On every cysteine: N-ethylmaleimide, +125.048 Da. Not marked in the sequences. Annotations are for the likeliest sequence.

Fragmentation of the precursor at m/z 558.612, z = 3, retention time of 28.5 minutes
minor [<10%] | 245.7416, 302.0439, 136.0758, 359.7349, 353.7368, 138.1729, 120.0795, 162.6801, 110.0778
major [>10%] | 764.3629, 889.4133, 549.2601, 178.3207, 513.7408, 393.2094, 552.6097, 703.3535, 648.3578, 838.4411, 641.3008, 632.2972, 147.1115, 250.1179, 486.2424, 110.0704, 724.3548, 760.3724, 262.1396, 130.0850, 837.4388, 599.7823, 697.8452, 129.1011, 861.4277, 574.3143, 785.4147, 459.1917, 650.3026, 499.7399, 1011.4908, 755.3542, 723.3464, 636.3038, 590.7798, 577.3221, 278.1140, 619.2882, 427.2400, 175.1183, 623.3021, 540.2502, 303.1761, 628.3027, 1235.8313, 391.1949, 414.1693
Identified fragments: y1 at 147.1115 | y2 at 262.1396 | y5 at 577.3221 | y6 at 648.3578 | y7 at 785.4147 | y7^2 at 393.2094 | y9^2 at 486.2424 | b4 at 427.2400 | b5 at 574.3143 | b6 at 703.3535 | b7 at 760.3724 | b8 at 889.4133 | b9^2 at 513.7408 | b10^2 at 549.2601 | b11^2 at 599.7823 | b12^2 at 650.3026 | b14^2 at 764.3629 | y1-H2O at 129.1011 | y1-NH3 at 130.0850 | b10-H2O^2 at 540.2502 | b11-H2O^2 at 590.7798 | b12-H2O^2 at 641.3008 | b13-H2O^2 at 697.8452 | b14-H2O^2 at 755.3542 | prec-H2O^3 at 552.6097 | imm(H) at 110.0704 | imm(F) at 120.0795
Best hit: RNVGFEGEHATTLDK
Chance of being right: 99%
PTMs: none
Elemental formula: C71H112N22O25
Calculated monoisotopic mass: 1672.8169 Da
Explained intensity: 65%
Bond coverage: 11 of 14
Neutral mass: 1672.814 Da

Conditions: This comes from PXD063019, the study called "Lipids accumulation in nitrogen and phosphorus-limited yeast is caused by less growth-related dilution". Organisms in this study: Yarrowia lipolytica and Rhodotorula toruloides. The study tests whether lipid accumulation in nitrogen- or phosphorus-limited oleaginous yeasts comes from higher lipid biosynthetic flux or from less dilution by growth, using 13C-glucose tracing and quantitative proteomics in Rhodotorula toruloides and Yarrowia lipolytica. These runs are label-free, absolute-quantification proteomics of R. toruloides lysate spiked with the UPS2 standard and fractionated by reverse-phase HPLC. Cleavage enzyme: trypsin. Fragmentation | HCD.